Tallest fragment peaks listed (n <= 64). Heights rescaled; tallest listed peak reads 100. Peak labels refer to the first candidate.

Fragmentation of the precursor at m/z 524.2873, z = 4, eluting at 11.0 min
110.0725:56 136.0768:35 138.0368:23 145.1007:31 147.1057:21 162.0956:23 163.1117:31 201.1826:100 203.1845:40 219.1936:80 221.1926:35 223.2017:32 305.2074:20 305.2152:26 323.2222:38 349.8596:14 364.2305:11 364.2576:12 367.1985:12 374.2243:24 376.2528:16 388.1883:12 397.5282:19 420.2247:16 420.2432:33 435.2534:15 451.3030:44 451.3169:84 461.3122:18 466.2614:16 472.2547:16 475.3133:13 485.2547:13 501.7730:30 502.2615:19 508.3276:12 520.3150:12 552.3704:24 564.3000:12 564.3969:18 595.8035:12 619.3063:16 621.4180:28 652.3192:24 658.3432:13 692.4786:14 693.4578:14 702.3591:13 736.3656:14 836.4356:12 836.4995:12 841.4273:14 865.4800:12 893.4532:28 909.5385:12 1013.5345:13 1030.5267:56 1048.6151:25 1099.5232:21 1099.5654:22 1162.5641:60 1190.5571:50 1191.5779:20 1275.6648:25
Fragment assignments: 451.3169 (y1+), 564.3969 (y2+), 621.4180 (y3+), 420.2432 (b1+), 836.4356 (b4+), 893.4532 (b5+), 1030.5267 (b6+), 1190.5571 (b7+), 397.5282 (b7+++), 652.3192 (b8++), 865.4800 (a5+), 1162.5641 (a7+), 110.0725 (immonium H), 136.0768 (immonium Y), 305.2074 (cleaved tag)
Best candidate: (+304.21)-DRPYGHC(+57.02)LVAGIK(+304.21)
How sure: almost certain
Close rivals: none in contention
Molecular formula: C79[13C]14H152N26[15N]2O24S | Calculated mass: 2093.1665 Da | Intensity explained: 33% | Bonds covered: 9 of 12 | Precursor neutral mass: 2093.120 Da

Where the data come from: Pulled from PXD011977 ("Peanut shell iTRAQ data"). The sample analysed here came from Arachis hypogaea. Sample details: run type: fraction series; material: shell; extract: high-pH reversed-phase peptide fraction; itraq channels: mixed treatment conditions. Digested with trypsin. Note that the instrument was TripleTOF 5600.